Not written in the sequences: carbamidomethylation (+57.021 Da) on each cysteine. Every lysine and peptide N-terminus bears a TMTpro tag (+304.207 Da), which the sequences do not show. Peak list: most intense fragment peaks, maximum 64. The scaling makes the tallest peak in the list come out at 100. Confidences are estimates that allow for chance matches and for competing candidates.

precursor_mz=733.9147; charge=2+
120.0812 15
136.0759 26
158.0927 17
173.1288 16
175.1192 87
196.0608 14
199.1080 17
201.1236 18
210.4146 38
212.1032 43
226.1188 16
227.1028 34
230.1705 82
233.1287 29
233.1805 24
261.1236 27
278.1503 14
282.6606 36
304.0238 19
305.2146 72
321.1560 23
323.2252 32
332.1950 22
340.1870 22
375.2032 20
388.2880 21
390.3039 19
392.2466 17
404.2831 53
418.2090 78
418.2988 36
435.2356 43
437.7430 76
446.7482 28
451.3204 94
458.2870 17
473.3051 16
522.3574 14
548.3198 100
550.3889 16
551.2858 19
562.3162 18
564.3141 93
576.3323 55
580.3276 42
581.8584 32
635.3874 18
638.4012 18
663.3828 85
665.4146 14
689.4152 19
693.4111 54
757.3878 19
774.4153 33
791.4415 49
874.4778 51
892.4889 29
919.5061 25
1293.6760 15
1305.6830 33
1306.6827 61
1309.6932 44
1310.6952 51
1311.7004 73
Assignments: 175.1192 = y1; 435.2356 = y3; 548.3198 = y4; 774.4153 = y6; 392.2466 = b1; 580.3276 = b3; 693.4111 = b4; 919.5061 = b6; 158.0927 = y1-NH3; 321.1560 = y2-NH3; 418.2090 = y3-NH3; 757.3878 = y6-NH3; 562.3162 = b3-H2O; 665.4146 = a4; 340.1870 = int(LPE); 136.0759 = immonium Y; 305.2146 = whole tag
Best match: SSTLPELPYR
ID confidence: 99%
Lower-ranked matches: nothing close
Monoisotopic mass: 1465.8101 Da
Precursor error: +3.2 ppm
Bond coverage: 6 of 9
Order taken from the database: S2-T3, P5-E6, P8-Y9

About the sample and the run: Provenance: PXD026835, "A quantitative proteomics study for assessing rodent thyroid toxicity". The origin of the sample is Rattus norvegicus. Experimental condition: strain: Wistar (RjHan:WI), male; material: liver; fraction: 1. Digestion was done with trypsin. Fragmentation: HCD; instrument: Q Exactive HF.